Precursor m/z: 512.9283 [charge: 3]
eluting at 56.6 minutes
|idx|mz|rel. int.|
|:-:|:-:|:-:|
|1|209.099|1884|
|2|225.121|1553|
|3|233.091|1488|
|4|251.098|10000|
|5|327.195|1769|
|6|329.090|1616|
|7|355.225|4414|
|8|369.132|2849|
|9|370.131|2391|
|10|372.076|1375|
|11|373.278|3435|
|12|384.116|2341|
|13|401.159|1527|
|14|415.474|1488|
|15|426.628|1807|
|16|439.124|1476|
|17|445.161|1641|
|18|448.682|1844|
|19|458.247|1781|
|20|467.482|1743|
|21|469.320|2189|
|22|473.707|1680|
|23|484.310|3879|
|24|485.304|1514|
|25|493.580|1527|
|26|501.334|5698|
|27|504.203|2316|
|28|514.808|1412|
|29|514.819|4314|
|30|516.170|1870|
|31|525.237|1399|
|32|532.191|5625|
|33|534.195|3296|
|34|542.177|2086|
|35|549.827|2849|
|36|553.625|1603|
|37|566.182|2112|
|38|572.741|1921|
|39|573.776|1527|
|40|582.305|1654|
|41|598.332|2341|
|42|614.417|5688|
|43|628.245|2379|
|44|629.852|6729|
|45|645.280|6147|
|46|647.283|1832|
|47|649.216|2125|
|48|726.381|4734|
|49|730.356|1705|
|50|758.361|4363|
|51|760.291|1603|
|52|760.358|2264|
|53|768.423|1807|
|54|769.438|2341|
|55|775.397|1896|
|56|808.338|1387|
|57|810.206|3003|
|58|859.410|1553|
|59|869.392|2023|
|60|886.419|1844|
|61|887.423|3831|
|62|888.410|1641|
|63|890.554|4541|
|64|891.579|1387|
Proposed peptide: DYC(+57.02)AHYLIQLLK, 99%
PTMs: carbamidomethylation on C3
Formula: C71H109N17O19S
Error: -11.4 ppm
Cleavages seen: 6 of 11
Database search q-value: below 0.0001
Observed mass: 1535.763 Da
Peaks accounted for:
a2 251.10
int C(+57.02)AH 369.13
y3 373.28
b3 439.12
y4-NH3 484.31
y4 501.33
int YC(+57.02)AH 532.19
y9++ 549.83
y5 614.42
y10++ 629.85
y7 890.55

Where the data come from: Conditions of this sample: organism: Macaca fascicularis; material: sperm. The digest was prepared with trypsin. Source instrument: timsTOF Pro.